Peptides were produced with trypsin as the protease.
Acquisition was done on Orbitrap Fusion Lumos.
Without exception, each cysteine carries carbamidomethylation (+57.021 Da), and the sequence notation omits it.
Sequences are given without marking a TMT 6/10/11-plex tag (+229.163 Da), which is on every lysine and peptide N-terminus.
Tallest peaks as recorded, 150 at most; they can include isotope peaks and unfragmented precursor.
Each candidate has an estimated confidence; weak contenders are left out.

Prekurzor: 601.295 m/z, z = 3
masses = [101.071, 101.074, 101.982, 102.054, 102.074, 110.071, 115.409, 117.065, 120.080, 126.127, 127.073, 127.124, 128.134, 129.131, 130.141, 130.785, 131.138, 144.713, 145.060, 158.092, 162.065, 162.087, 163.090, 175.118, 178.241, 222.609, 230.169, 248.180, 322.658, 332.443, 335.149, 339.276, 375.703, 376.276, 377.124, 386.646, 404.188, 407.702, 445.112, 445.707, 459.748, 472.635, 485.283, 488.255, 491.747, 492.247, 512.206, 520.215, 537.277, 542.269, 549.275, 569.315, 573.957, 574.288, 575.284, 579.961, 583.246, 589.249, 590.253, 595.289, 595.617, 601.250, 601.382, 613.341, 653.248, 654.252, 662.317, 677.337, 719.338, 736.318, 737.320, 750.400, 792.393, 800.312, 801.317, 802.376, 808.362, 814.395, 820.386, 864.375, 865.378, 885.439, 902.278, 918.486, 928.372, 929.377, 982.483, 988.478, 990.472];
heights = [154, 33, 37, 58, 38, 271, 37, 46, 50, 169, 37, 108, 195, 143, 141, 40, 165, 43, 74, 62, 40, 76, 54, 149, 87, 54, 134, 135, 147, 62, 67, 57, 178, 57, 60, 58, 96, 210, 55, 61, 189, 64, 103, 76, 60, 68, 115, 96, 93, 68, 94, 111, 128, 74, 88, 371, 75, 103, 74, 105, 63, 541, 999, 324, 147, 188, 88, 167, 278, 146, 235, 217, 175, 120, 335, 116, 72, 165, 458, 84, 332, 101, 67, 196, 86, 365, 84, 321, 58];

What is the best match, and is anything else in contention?
EESSGTPAHQM[+15.9949]NLR (0.99)

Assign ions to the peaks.
175.12 (y1); 549.28 (y4); 677.34 (y5); 814.40 (y6); 407.70 (y6^2+); 885.44 (y7); 982.48 (y8); 491.75 (y8^2+); 542.27 (y9^2+); 488.26 (b2); 575.28 (b3); 662.32 (b4); 719.34 (b5); 820.39 (b6); 988.48 (b8); 158.09 (y1-NH3); 485.28 (y4-CH4SO); 613.34 (y5-CH4SO); 750.40 (y6-CH4SO); 375.70 (y6-CH4SO^2+); 918.49 (y8-CH4SO); 459.75 (y8-CH4SO^2+); 802.38 (b6-H2O); 792.39 (a6); 579.96 (p-CH4SO^3+); 595.29 (p-H2O^3+); 101.07 (imm(Q)); 102.05 (imm(E)); 110.07 (imm(H)); 230.17 (intact tag); 126.13 (tag reporter); 127.12 (tag reporter); 128.13 (tag reporter); 129.13 (tag reporter); 130.14 (tag reporter); 131.14 (tag reporter); 492.25 (y8^2+ M+1)

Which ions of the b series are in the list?
b2, b3, b4, b5, b6 and b8.

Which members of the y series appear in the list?
y1, y4, y5, y6, y7, y8 and y9.

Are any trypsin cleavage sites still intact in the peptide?
None.